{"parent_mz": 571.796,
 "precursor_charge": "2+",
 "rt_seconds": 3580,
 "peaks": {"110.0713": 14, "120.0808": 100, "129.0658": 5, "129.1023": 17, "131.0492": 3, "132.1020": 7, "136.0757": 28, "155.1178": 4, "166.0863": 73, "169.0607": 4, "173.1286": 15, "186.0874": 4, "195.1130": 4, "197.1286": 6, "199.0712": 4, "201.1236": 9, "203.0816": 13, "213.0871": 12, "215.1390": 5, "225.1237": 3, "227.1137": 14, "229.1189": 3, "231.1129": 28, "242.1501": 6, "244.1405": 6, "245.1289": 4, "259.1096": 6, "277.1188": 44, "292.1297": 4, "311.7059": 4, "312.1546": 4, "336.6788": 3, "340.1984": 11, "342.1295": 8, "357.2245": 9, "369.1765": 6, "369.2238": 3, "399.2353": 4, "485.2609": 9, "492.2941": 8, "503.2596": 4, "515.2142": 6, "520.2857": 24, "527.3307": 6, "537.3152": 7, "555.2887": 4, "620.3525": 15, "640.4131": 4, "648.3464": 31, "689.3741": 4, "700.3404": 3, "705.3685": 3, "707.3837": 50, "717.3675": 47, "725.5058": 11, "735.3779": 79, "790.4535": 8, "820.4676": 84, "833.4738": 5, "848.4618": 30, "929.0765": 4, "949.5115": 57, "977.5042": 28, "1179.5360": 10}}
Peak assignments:
* 166.0863 = y1
* 244.1405 = b2
* 357.2245 = b3
* 520.2857 = b4
* 648.3464 = b5
* 735.3779 = b6
* 848.4618 = b7
* 977.5042 = b8
* 277.1188 = y2-H2O
* 227.1137 = b2-NH3
* 340.1984 = b3-NH3
* 503.2596 = b4-NH3
* 717.3675 = b6-H2O
* 492.2941 = a4
* 620.3525 = a5
* 707.3837 = a6
* 820.4676 = a7
* 949.5115 = a8
* 173.1286 = int. SL-CO
* 201.1236 = int. SL
* 292.1297 = int. YQ
* 120.0808 = imm(F)
* 136.0757 = imm(Y)
Suggested sequence: SRLYQSLEF
Confidence in the match: 0.99
Modified residues: none
Molecular formula: C52H79N13O16
Monoisotopic mass: 1141.5768 Da
Source protein: Protein unc-13 homolog D (UNC13D, Q70J99)
Organism: Homo sapiens
Precursor neutral mass: 1141.577 Da

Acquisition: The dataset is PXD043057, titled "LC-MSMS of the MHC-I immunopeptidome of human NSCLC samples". The sample was taken from Homo sapiens. Sample conditions: material: lung tumor tissue; clinical group: non-small cell lung carcinoma; extract: MHC class I immunoprecipitation (W6/32), eluted peptides. Digestion: none; peptides measured without protease treatment. The peptides were measured on orbitrap.